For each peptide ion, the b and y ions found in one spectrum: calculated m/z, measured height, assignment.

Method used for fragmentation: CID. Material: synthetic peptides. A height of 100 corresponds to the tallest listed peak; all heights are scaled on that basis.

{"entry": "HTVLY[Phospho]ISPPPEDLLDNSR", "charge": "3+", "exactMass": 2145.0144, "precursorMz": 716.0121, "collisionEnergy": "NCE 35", "masses": [376.19, 447.71, 491.22, 496.24, 529.76, 544.76, 578.29, 604.30, 626.81, 657.81, 670.33, 694.30, 771.87, 807.38, 828.41, 832.42, 885.92, 894.41, 942.94, 991.46, 1058.51, 1155.56], "heights": [2, 2, 6, 1, 1, 3, 9, 4, 100, 1, 8, 3, 6, 4, 3, 2, 1, 26, 2, 3, 3, 3], "ion": ["y3", "b7++", "y4", "b8++", "y9++", "b9++", "y10++", "y5", "y11++", "b11++", "y12++", "b5", "b13++", "b6", "b14++", "y7", "b15++", "b7", "b16++", "b8", "y9", "y10"]}

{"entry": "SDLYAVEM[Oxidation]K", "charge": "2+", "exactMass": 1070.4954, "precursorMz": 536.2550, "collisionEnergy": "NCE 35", "masses": [203.07, 294.15, 316.15, 423.19, 435.23, 479.21, 522.26, 550.25, 593.30, 649.32, 756.36, 778.36, 869.44, 925.40], "heights": [7, 6, 30, 33, 33, 32, 45, 19, 100, 29, 77, 5, 26, 5], "ion": ["b2", "y2", "b3", "y3", "y7++", "b4", "y4", "b5", "y5", "b6", "y6", "b7", "y7", "b8"]}

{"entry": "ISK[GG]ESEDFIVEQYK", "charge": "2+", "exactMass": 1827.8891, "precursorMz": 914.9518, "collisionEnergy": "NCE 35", "masses": [310.18, 438.23, 443.26, 567.28, 572.30, 659.34, 666.35, 696.34, 760.37, 779.43, 788.38, 814.89, 841.90, 858.41, 903.41, 926.50, 1041.53, 1050.47, 1163.56, 1170.57, 1257.60, 1262.63, 1386.64, 1391.67, 1519.73, 1628.78, 1682.79], "heights": [13, 18, 11, 62, 17, 5, 78, 1, 2, 36, 18, 100, 4, 75, 13, 38, 42, 21, 45, 24, 89, 53, 56, 22, 14, 2, 7], "ion": ["y2", "y3", "b3", "y4", "b4", "b5", "y5", "b11++", "b12++", "y6", "b6", "y12++", "b13++", "y13++", "b7", "y7", "y8", "b8", "b9", "y9", "y10", "b10", "y11", "b11", "b12", "y12", "b13"]}

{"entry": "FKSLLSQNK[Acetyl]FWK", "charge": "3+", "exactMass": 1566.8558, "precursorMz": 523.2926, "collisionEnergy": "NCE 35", "masses": [276.17, 295.19, 325.69, 333.19, 338.71, 363.20, 382.71, 402.73, 446.74, 459.76, 476.29, 480.26, 490.25, 544.81, 546.80, 589.37, 603.34, 618.34, 646.85, 650.37, 676.40, 710.90, 711.38, 764.41, 804.46, 892.47, 918.50, 979.50], "heights": [12, 6, 4, 31, 7, 1, 14, 21, 28, 13, 12, 49, 100, 28, 15, 55, 4, 17, 21, 25, 17, 9, 67, 65, 7, 10, 3, 8], "ion": ["b2", "b5++", "y4++", "y2", "b6++", "b3", "y5++", "b7++", "y6++", "b8++", "b4", "y3", "y7++", "b9++", "y8++", "b5", "y9++", "b10++", "y10++", "y4", "b6", "y11++", "b11++", "y5", "b7", "y6", "b8", "y7"]}

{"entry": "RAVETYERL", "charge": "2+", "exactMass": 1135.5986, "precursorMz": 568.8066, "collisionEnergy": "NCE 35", "masses": [228.15, 228.63, 288.20, 327.21, 341.18, 417.25, 455.24, 456.26, 490.76, 503.26, 557.30, 580.31, 681.36, 720.37, 810.40, 849.41, 909.47, 980.50], "heights": [4, 4, 30, 7, 2, 4, 6, 35, 17, 100, 15, 4, 37, 30, 7, 67, 11, 24], "ion": ["b2", "b4++", "y2", "b3", "y5++", "y3", "y7++", "b4", "y8++", "b8++", "b5", "y4", "y5", "b6", "y6", "b7", "y7", "y8"]}

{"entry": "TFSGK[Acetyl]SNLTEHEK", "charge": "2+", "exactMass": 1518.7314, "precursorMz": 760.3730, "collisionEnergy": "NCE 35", "masses": [249.12, 276.16, 325.66, 336.16, 382.68, 413.21, 435.72, 439.22, 479.24, 489.75, 542.26, 554.27, 563.28, 564.29, 592.80, 622.80, 636.31, 643.30, 650.31, 687.32, 709.85, 764.36, 870.43, 877.44, 957.46, 978.49, 1107.53, 1127.57, 1184.59, 1244.59, 1271.62, 1373.63], "heights": [5, 6, 5, 5, 2, 23, 2, 5, 3, 6, 14, 11, 6, 3, 10, 2, 100, 45, 5, 11, 14, 2, 29, 10, 60, 2, 5, 7, 13, 9, 26, 16], "ion": ["b2", "y2", "b6++", "b3", "b7++", "y3", "y7++", "b8++", "y8++", "b9++", "y4", "b10++", "b5", "y9++", "y10++", "b11++", "y11++", "y5", "b6", "b12++", "y12++", "b7", "y7", "b8", "y8", "b9", "b10", "y9", "y10", "b11", "y11", "b12"]}

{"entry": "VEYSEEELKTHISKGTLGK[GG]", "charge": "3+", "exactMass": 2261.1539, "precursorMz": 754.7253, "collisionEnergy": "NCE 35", "masses": [229.12, 392.18, 459.27, 479.21, 527.80, 578.33, 589.33, 604.79, 608.26, 642.38, 673.32, 698.92, 717.43, 729.86, 737.30, 763.44, 773.38, 804.46, 827.96, 866.34, 892.48, 916.46, 917.54, 936.00, 979.43, 1017.53, 1054.60, 1082.05, 1155.65], "heights": [4, 3, 1, 2, 3, 4, 1, 1, 2, 4, 10, 8, 8, 8, 20, 2, 2, 9, 14, 2, 17, 3, 7, 40, 3, 100, 2, 7, 2], "ion": ["b2", "b3", "y8++", "b4", "y9++", "y10++", "y5", "b10++", "b5", "y11++", "b11++", "y12++", "y6", "b12++", "b6", "y13++", "b13++", "y7", "y14++", "b7", "y15++", "b16++", "y8", "y16++", "b8", "y17++", "y9", "y18++", "y10"]}

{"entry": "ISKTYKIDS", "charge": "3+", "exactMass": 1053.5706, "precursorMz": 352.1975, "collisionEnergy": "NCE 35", "masses": [334.16, 427.73, 462.26, 471.25, 475.27, 726.37], "heights": [6, 4, 11, 100, 9, 2], "ion": ["y3", "y7++", "y4", "y8++", "b8++", "y6"]}

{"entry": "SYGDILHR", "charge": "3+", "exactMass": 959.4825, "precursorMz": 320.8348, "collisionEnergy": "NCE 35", "masses": [251.10, 269.68, 312.18, 355.70, 425.26, 437.23, 536.24], "heights": [13, 4, 5, 100, 1, 9, 1], "ion": ["b2", "y4++", "y2", "y6++", "y3", "y7++", "b5"]}

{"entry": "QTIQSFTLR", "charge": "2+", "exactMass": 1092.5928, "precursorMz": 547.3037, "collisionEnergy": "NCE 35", "masses": [175.12, 230.11, 288.20, 343.20, 376.21, 389.25, 432.75, 471.26, 536.32, 623.35, 705.36, 751.41, 864.49, 965.54], "heights": [7, 7, 15, 10, 12, 51, 14, 4, 23, 100, 1, 38, 22, 1], "ion": ["y1", "b2", "y2", "b3", "y6++", "y3", "y7++", "b4", "y4", "y5", "b6", "y6", "y7", "y8"]}

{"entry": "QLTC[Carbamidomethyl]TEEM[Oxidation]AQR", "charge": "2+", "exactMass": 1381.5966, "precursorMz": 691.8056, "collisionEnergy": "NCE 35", "masses": [242.15, 303.18, 325.65, 343.20, 374.21, 390.17, 440.70, 503.23, 520.71, 521.25, 571.23, 604.28, 627.78, 650.29, 733.32, 779.34, 862.36, 880.38, 1009.40, 1040.41, 1080.43, 1141.46, 1208.49], "heights": [14, 23, 10, 10, 49, 1, 3, 6, 39, 67, 70, 4, 6, 100, 6, 62, 11, 66, 6, 33, 6, 69, 10], "ion": ["b2", "y2", "y5++", "b3", "y3", "y6++", "y7++", "b4", "y8++", "y4", "y9++", "b5", "y10++", "y5", "b6", "y6", "b7", "y7", "b8", "y8", "b9", "y9", "b10"]}

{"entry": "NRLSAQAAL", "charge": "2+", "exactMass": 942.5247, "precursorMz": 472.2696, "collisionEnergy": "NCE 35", "masses": [203.14, 271.15, 274.18, 371.20, 384.24, 402.23, 406.72, 542.30, 670.36, 673.39, 741.40, 812.44], "heights": [5, 2, 3, 17, 6, 2, 100, 3, 7, 1, 11, 10], "ion": ["y2", "b2", "y3", "b7++", "b3", "y4", "b8++", "b5", "b6", "y7", "b7", "b8"]}